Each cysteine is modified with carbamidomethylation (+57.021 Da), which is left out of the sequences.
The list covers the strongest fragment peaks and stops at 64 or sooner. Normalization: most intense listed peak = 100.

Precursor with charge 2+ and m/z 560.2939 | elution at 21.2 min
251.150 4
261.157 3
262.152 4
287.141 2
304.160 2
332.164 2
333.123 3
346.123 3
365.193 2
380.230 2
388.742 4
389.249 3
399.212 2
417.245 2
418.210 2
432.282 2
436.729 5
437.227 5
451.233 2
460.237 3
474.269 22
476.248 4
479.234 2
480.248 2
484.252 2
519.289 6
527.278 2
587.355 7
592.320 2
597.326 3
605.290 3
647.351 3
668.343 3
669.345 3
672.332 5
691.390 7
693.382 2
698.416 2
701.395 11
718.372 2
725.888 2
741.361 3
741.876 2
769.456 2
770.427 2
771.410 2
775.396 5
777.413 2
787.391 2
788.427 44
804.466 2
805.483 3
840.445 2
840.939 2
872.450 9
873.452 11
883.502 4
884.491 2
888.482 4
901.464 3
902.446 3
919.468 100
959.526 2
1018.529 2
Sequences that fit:
1. TVMSNIGLER (high, 99%)
Bonds covered: 8 of 9
From protein: Phosphoglucosamine mutase (glmM, Q1D498)
Residues: 294-303
Precursor neutral mass: 1118.573 Da
Peptide ends: one end was not made by the enzyme
Residues whose order the peaks leave open: E9-R10
Identified fragments:
m/z 304.160: y2
m/z 332.164: b3
m/z 333.123: int MSN
m/z 417.245: y3
m/z 451.233: y8-H2O^2
m/z 460.237: y8^2
m/z 474.269: y4
m/z 587.355: y5
m/z 701.395: y6
m/z 788.427: y7
m/z 901.464: y8-H2O
m/z 902.446: y8-NH3
m/z 919.468: y8
m/z 1018.529: y9

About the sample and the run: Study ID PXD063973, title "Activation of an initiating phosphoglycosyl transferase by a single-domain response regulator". Origin (species): Myxococcus xanthus DK 1622. The protein sample was treated with trypsin for digestion. Tandem mass spectra were obtained on Orbitrap Exploris 480 by means of HCD fragmentation.